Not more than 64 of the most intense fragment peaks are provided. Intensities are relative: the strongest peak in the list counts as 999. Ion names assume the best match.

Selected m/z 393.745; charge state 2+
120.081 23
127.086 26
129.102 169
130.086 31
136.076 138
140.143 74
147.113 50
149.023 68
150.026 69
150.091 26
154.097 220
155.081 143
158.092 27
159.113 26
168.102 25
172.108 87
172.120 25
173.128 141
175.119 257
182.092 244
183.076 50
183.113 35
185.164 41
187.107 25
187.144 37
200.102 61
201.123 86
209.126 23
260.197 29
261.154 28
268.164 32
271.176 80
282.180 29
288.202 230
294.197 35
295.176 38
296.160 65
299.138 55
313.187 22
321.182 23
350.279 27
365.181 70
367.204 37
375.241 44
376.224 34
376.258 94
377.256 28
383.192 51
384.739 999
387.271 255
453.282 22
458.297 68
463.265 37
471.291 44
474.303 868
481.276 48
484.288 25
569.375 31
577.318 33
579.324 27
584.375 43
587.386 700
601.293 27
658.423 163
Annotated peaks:
175.119 y_1 +R
288.202 y_2 +I
387.271 y_3 +V
474.303 y_4 +S
587.386 y_5 +L
294.197 y_5^2
658.423 y_6 +A
200.102 b_2 +QA
313.187 b_3 +L
158.092 y_1-NH3
271.176 y_2-NH3
569.375 y_5-H2O
182.092 b_2-H2O
183.076 b_2-NH3
295.176 b_3-H2O
296.160 b_3-NH3
383.192 b_4-NH3
481.276 b_5-H2O
172.108 a_2
384.739 prec-H2O^2
159.113 int SV-CO
173.128 int LS-CO
183.113 int LS-H2O
187.107 int SV
201.123 int LS
Candidate sequences:
1) QALSVIR (confidence 99%)
Modified residues: none
Protein: Altered inheritance of mitochondria protein 41, mitochondrial (JH395_06975, A0A0G9F8L8)
Precursor neutral mass: 785.475 Da
Residues whose order the peaks leave open: none

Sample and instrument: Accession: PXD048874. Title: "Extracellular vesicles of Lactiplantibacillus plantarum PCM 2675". Proteins carried in extracellular vesicles of the probiotic Lactiplantibacillus plantarum PCM 2675 were identified by shotgun proteomics. Vesicles were isolated from cells grown on MRS agar, and two biological replicates were analysed; there is no comparison group in this dataset. Conditions of this sample: organism: Lactiplantibacillus plantarum; strain: PCM 2675; material: extracellular vesicles; medium: MRS agar. Digestion of the proteins employed trypsin. Recorded on Q Exactive HF.